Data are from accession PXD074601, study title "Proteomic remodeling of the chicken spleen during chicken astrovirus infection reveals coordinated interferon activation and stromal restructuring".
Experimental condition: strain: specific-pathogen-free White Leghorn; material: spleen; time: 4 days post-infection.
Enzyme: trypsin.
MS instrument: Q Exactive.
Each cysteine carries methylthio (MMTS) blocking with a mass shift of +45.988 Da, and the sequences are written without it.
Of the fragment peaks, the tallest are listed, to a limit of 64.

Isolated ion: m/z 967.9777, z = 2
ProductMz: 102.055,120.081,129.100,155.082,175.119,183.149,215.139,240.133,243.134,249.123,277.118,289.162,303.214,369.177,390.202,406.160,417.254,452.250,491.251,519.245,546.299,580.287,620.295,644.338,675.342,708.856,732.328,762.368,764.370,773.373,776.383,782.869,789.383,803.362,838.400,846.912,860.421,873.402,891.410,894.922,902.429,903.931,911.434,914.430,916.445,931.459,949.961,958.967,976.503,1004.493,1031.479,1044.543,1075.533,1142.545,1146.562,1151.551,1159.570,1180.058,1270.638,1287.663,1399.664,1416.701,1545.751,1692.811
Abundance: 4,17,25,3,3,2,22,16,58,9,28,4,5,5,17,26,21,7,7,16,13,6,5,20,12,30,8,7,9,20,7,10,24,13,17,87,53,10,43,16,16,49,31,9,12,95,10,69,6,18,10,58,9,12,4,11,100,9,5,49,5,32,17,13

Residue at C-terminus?
Lysine [K].

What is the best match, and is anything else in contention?
IEFEEKDIAANEENRK
Chance of being right: 99%

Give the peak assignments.
303.214 [y2]; 417.254 [y3]; 546.299 [y4]; 675.342 [y5]; 789.383 [y6]; 860.421 [y7]; 931.459 [y8]; 1044.543 [y9]; 1159.570 [y10]; 580.287 [y10++]; 1287.663 [y11]; 644.338 [y11++]; 1416.701 [y12]; 708.856 [y12++]; 1545.751 [y13]; 773.373 [y13++]; 1692.811 [y14]; 846.912 [y14++]; 911.434 [y15++]; 243.134 [b2]; 390.202 [b3]; 519.245 [b4]; 776.383 [b6]; 891.410 [b7]; 1004.493 [b8]; 1075.533 [b9]; 1146.562 [b10]; 894.922 [b15++]; 914.430 [y8-NH3]; 1142.545 [y10-NH3]; 1270.638 [y11-NH3]; 764.370 [y13-H2O++]; 838.400 [y14-NH3++]; 902.429 [y15-H2O++]; 873.402 [b7-H2O]; 215.139 [a2]; 491.251 [a4]; 976.503 [a8]; 958.967 [p-H2O++]; 249.123 [internal EF-CO]; 277.118 [internal EF]; 406.160 [internal EFE]; 102.055 [imm. E]; 120.081 [imm. F]

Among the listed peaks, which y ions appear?
y2, y3, y4, y5, y6, y7, y8, y9, y10, y11, y12, y13, y14 and y15.